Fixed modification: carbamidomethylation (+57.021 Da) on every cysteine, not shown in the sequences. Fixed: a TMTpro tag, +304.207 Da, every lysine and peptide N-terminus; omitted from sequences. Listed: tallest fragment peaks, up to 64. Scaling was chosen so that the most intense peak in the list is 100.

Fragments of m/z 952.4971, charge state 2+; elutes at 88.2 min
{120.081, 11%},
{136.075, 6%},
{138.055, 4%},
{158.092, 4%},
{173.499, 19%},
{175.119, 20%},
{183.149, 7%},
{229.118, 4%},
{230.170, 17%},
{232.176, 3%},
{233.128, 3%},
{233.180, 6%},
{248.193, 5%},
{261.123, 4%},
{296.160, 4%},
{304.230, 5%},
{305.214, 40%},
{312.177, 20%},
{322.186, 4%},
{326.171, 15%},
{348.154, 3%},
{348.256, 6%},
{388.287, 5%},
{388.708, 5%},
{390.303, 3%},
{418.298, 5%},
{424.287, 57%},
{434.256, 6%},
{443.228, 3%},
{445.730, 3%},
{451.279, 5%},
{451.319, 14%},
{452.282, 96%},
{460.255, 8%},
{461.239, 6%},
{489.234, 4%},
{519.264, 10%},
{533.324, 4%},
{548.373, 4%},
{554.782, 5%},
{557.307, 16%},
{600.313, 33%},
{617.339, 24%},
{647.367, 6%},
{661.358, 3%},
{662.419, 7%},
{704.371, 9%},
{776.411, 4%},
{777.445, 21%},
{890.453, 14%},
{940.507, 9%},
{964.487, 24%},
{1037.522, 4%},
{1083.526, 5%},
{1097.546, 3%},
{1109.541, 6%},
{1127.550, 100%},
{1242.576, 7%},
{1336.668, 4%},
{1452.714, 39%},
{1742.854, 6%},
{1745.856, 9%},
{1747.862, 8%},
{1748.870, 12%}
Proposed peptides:
1) FPIDYPYSPPTFR	secure
PTMs: only the fixed ones; Error: -2.3 ppm; Intensity explained: 67%; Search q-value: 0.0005; Source protein: E2 ubiquitin-conjugating enzyme (Ube2r2, B2RZ96); Residues: 64-76; Protein's organism: Rattus norvegicus
Peaks accounted for: immonium F 120.081 | immonium Y 136.075 | y1-NH3 158.092 | y1 175.119 | internal ID 229.118 | internal YP-CO 233.128 | internal YP 261.123 | internal PPT 296.160 | tag ion 305.214 | y2 322.186 | internal PID 326.171 | internal PYS 348.154 | a1 424.287 | internal PPTF 443.228 | b1 452.282 | internal PIDY 489.234 | y5-NH3 600.313 | y5 617.339 | b3 662.419 | y6 704.371 | b4 777.445 | b5 940.507 | y8 964.487 | y9-H2O 1109.541 | y9 1127.550 | y10 1242.576 | y12 1452.714

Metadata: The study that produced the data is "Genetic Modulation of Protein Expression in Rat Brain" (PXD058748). Material from Rattus norvegicus was analysed. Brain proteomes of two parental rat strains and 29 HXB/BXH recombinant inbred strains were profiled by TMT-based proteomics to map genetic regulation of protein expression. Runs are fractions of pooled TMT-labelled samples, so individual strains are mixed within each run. The sample: material: whole brain. The proteins had been digested by trypsin. The peptide ions were fragmented by HCD; the mass spectrometer was Orbitrap Fusion.